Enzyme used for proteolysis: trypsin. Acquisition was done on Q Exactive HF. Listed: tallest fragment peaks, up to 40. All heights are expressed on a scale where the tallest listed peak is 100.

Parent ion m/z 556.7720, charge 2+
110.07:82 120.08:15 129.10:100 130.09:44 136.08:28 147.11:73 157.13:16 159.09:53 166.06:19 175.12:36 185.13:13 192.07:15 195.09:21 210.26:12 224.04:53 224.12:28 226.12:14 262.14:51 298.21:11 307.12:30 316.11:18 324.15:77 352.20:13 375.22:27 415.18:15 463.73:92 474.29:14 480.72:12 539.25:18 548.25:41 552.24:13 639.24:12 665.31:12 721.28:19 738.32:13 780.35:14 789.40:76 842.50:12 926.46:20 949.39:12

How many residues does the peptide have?
It contains 9 residues.

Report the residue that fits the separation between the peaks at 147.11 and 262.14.
The peaks are 115.03 apart, matching aspartate (D) with residue mass 115.03.

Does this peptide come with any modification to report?
Nope.

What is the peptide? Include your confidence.
#1 WHGEEVLDK | 99%

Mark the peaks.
[(129.10, "y(1)-H2O"), (463.73, "y(8)++"), (110.07, "immonium H"), (324.15, "b(2)"), (789.40, "y(7)"), (147.11, "y(1)"), (159.09, "immonium W"), (262.14, "y(2)"), (130.09, "y(1)-NH3"), (375.22, "y(3)"), (195.09, "internal HG"), (926.46, "y(8)"), (316.11, "internal GEE"), (415.18, "internal GEEV"), (474.29, "y(4)"), (738.32, "b(6)")]

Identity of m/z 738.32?
m/z 738.32 is assigned as b(6), that is, the first 6 residues (WHGEEV), charge 1+.